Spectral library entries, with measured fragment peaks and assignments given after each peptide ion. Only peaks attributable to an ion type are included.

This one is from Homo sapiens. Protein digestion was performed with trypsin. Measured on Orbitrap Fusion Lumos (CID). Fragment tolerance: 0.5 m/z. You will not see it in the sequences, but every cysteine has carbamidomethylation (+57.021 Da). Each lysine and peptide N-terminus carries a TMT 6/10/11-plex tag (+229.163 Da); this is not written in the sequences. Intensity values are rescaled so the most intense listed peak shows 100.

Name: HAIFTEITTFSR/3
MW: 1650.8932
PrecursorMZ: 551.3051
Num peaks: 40
262.21 9 y2
276.22 4 b3 2+
349.82 11 b4 2+
362.78 2 y6 2+
367.28 2 b1
391.28 15 y3-H2O
400.34 12 b5 2+
409.31 22 y3
438.29 17 b2
455.88 30 b6-H2O 2+
464.83 100 b6 2+
477.87 8 y8 2+
510.34 34 y4
511.34 3 y4 isotope
512.43 9 b7-H2O 2+
521.41 65 b7 2+
523.42 3 a3
533.40 3 b3-H2O
542.36 6 y9-H2O 2+
545.38 12 precursor-H2O 3+
562.92 19 b8-H2O 2+
571.94 29 b8 2+
611.37 76 y5
612.34 7 y5 isotope
613.42 20 b9-H2O 2+
622.50 5 b9 2+
687.03 9 b10-H2O 2+
698.45 11 b4
699.35 2 b4 isotope
724.43 33 y6
725.40 4 y6 isotope
739.55 4 b11 2+
799.55 4 b5
853.52 13 y7
854.56 1 y7 isotope
928.55 11 b6
929.56 1 b6 isotope
954.54 7 y8
955.44 1 y8 isotope
1101.59 3 y9
Estimated confidence: 99%

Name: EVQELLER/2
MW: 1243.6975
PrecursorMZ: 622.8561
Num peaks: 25
287.20 8 y2-NH3
331.27 15 a1
359.27 33 b1
400.24 12 y3-NH3
417.24 6 y3
430.34 6 a2
458.32 23 b2
530.38 74 y4
586.44 30 b3
587.40 8 b3 isotope
614.06 68 precursor-H2O 2+
641.34 7 y5-H2O
659.44 12 y5
687.45 12 a4
715.45 100 b4
716.40 5 b4 isotope
787.52 22 y6
788.43 4 y6 isotope
800.54 5 a5
810.58 9 b5-H2O
828.51 84 b5
886.59 54 y7
887.50 7 y7 isotope
941.68 53 b6
1070.68 84 b7
Estimated confidence: 99%

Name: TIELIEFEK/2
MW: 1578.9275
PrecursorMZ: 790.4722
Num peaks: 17
331.26 20 b1
376.29 80 y1
444.36 15 b2
505.35 25 y2
573.36 94 b3
652.44 65 y3
686.47 91 b4
763.40 23 y4-H2O
771.50 13 a5
799.57 23 b5
894.49 100 y5
928.62 91 b6
1007.68 61 y6
1075.68 20 b7
1136.78 37 y7
1204.73 52 b8
1249.77 42 y8
Estimated confidence: 99%

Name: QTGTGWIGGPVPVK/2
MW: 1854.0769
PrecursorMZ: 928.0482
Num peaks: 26
358.20 8 b1
376.34 30 y1
572.44 100 y3
573.32 6 y3 isotope
674.45 13 b5
768.53 16 y5
825.60 24 y6
832.46 11 a6
842.46 7 b6-H2O
860.47 37 b6
882.59 43 y7
883.55 8 y7 isotope
919.14 12 precursor-H2O 2+
973.65 57 b7
995.70 25 y8
1030.56 20 b8
1087.56 28 b9
1181.78 10 y9
1238.80 9 y10
1255.75 19 a11
1283.75 86 b11
1284.78 8 b11 isotope
1339.88 7 y11
1396.88 12 y12
1479.87 25 b13
1497.79 14 y13
Estimated confidence: 99%

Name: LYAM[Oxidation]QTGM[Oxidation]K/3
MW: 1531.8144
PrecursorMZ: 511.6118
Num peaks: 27
262.14 4 y2 2+
290.74 13 y3 2+
341.26 21 y4 2+
362.84 16 b4 2+
376.31 31 y1
396.42 13 y5-H2O 2+
405.32 14 y5 2+
426.83 16 b5 2+
468.31 16 b6-H2O 2+
477.39 100 b6 2+
478.77 10 y6 2+
496.89 51 b7-H2O 2+
523.40 23 y2
524.35 3 y2 isotope
570.39 12 b8-H2O 2+
577.40 11 b3
579.41 24 b8 2+
580.40 73 y3
581.46 4 y3 isotope
681.45 16 y4
724.47 19 b4
725.38 3 b4 isotope
809.54 3 y5
852.51 14 b5
853.47 2 b5 isotope
953.64 7 b6
1010.58 2 b7
Estimated confidence: 99%

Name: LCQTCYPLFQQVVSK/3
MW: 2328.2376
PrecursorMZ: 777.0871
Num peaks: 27
376.28 43 y1
377.28 8 y1 isotope
463.35 61 y2
464.33 17 y2 isotope
533.11 6 y7 2+
562.41 100 y3
563.41 32 y3 isotope
576.99 7 b7 2+
614.36 6 b3-NH3
633.53 12 b8 2+
638.17 18 y9 2+
661.54 25 y4
662.50 8 y4 isotope
706.81 7 b9 2+
789.64 7 y5
790.58 5 y5 isotope
835.37 56 b11 2+
884.44 53 b12 2+
892.52 8 b5
893.53 4 b5 isotope
917.63 6 y6
977.49 7 b14 2+
1055.56 34 b6
1056.60 22 b6 isotope
1265.68 10 b8
1412.80 9 b9
1540.79 5 b10
Estimated confidence: 99%